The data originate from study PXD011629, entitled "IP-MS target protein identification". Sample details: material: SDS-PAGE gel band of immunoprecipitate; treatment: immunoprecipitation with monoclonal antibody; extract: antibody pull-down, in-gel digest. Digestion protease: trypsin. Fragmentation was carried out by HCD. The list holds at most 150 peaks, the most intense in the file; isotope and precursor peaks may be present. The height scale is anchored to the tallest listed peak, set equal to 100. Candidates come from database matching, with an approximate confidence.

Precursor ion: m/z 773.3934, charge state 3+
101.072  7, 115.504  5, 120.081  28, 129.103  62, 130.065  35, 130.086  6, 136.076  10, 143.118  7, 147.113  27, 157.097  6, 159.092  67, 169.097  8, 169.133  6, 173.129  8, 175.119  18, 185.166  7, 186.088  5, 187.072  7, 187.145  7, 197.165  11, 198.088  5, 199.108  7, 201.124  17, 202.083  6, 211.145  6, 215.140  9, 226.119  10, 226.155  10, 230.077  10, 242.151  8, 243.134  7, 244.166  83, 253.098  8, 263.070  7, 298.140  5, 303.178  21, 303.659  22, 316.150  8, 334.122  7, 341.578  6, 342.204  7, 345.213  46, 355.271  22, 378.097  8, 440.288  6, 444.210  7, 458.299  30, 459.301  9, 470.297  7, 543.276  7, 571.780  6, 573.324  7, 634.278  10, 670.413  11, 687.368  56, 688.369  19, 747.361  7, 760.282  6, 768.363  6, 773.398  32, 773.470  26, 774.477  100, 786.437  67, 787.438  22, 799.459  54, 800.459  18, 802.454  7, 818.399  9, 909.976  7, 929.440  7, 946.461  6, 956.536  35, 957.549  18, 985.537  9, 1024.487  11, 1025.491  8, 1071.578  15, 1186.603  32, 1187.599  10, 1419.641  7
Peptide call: KLIDSLEWM[Oxidation]DDGLVNDITPK
Posterior probability: 0.99
Modifications: oxidation on M9
Monoisotopic mass: 2317.1512 Da
Explained intensity: 63%
Backbone bonds with an ion: 16 of 19
Protein match: Fatty acyl-CoA reductase 1 (FAR1, Q8WVX9)
Position in protein: 176-195
Neutral mass: 2317.158 Da
Ions assigned: 244.166: y2; 159.092: imm(W); 786.437: y7; 129.103: y1-H2O; 687.368: y6; 799.459: b7; 345.213: y3; 956.536: y9; 1186.603: y11; 458.299: y4; 147.113: y1; 787.438: y7 M+1; 355.271: b3; 688.369: y6 M+1; 800.459: b7 M+1; 201.124: internal SL; 1071.578: y10; 670.413: b6; 230.077: internal ND; 226.155: y2-H2O; 1187.599: y11 M+1; 459.301: y4 M+1; 215.140: internal IT; 985.537: b8; 378.097: internal M[Oxidation]DD; 173.129: internal SL-CO; 316.150: internal IDS; 342.204: internal LID; 470.297: b4; 1419.641: b12; 243.134: internal LE; 573.324: y5; 334.122: internal WM[Oxidation]; 187.145: internal IT-CO; 263.070: internal M[Oxidation]D; 199.108: internal TP; 444.210: internal NDIT; 169.133: b3-H2O(2+); 440.288: y4-H2O; 130.086: y1-NH3; 202.083: internal ND-CO; 298.140: internal IDS-H2O